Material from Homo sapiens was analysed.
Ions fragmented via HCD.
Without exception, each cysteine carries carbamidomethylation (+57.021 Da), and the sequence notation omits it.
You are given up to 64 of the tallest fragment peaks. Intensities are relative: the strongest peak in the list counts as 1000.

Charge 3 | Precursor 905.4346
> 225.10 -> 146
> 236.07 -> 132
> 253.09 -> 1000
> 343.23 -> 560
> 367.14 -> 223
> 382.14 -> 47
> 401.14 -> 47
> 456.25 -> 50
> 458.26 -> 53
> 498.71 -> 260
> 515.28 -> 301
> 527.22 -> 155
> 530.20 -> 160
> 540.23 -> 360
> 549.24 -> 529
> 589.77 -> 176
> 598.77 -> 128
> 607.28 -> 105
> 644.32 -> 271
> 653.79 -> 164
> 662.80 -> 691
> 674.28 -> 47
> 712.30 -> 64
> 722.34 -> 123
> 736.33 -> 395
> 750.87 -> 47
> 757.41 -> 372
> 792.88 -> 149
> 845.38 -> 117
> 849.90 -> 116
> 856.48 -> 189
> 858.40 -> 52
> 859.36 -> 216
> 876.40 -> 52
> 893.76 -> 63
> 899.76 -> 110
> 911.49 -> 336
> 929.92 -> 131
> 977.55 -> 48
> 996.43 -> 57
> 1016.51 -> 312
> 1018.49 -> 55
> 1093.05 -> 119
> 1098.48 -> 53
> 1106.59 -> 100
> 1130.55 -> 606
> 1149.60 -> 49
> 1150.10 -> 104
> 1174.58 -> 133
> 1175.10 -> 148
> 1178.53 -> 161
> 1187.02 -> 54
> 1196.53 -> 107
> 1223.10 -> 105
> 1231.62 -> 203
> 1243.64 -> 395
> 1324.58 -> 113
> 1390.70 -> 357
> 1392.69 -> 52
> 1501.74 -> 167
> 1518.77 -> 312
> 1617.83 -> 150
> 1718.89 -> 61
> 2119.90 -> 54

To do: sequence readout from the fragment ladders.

Neutral precursor mass: 2713.282 Da, from m/z 905.4346 at charge 3+.

From a start of water plus a proton (19.018), the y ions read from the C-terminal end:
y(n) 343.23: +324.21 = a stretch of undetermined residues
y(n) 458.26: +115.03 = D
y(n) 515.28: +57.02 = G
y(n) 644.32: +129.04 = E
y(n) 757.41: +113.09 = L/I
y(n) 856.48: +99.07 = V
y(n) 1016.51: +160.03 = C(+57.02)
y(n) 1130.55: +114.04 = N
y(n) 1243.64: +113.09 = L/I
y(n) 1390.70: +147.06 = F
y(n) 1518.77: +128.07 = Q
y(n) 1617.83: +99.06 = V
y(n) 1718.89: +101.06 = T
Remaining mass between the last y ion and MH+: 995.40 = a stretch of undetermined residues

Series: b; read from: N-terminus; start: a proton (1.007):
b2 253.09: +252.08 = a gap that fits D + H (order open)
b3 367.14: +114.05 = N
b4 530.20: +163.06 = Y
b(n) 859.36: +329.16 = a stretch of undetermined residues
b(n) 996.43: +137.07 = H
b(n) 1196.53: +200.10 = a gap that fits L/I + S, or T + V (order open)
b(n) 1324.58: +128.05 = Q

Combined: {252.08}NY{329.16}HTVQFLNCVLEGD{324.21}. These steps give only the mass of each gap. L is written for L/I.

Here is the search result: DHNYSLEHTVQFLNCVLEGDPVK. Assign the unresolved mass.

252.08 = DH (calculated 252.086)
329.16 = SLE (calculated 329.159)
324.21 = PVK (calculated 324.216)
Its calculated mass is 2713.281 Da, and the precursor gives 2713.282.

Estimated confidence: confident, 99%
Fragment annotation:
225.10: a2+
253.09: b2+
343.23: y3+
367.14: b3+
458.26: y4+
498.71: b8++
515.28: y5+
530.20: b4+
540.23: b9-H2O++
549.24: b9++
589.77: b10-H2O++
598.77: b10++
644.32: y6+
653.79: b11-H2O++
662.80: b11++
712.30: b6-H2O+
736.33: b12++
750.87: y13-H2O++
757.41: y7+
792.88: b13++
849.90: b14++
856.48: y8+
859.36: b7+
899.76: precursor-NH3+++
929.92: b15++
996.43: b8+
1016.51: y9+
1093.05: y19++
1130.55: y10+
1174.58: y20++
1178.53: b10-H2O+
1196.53: b10+
1223.10: y21-NH3++
1231.62: y21++
1243.64: y11+
1324.58: b11+
1390.70: y12+
1501.74: y13-NH3+
1518.77: y13+
1617.83: y14+
1718.89: y15+